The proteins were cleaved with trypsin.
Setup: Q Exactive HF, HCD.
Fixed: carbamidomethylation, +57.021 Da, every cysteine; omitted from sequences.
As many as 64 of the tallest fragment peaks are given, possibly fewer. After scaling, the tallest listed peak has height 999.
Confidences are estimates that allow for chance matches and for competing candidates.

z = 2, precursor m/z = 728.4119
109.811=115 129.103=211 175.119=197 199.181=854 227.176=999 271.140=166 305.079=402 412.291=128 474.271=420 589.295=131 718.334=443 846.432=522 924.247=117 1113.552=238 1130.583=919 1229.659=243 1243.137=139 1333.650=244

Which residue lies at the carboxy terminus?
R = arginine.

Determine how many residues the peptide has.
Number of residues: 13.

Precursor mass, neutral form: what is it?
(m/z − 1.00728) × 2 = 1454.809 Da.

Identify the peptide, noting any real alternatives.
LLVGNLKEDEVAR
Chance of being right: 0.99

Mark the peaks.
175.119: y1 | 199.181: a2 | 227.176: b2 | 271.140: internal VGN | 474.271: y4 | 589.295: y5 | 718.334: y6 | 846.432: y7 | 1113.552: y10-NH3 | 1130.583: y10 | 1229.659: y11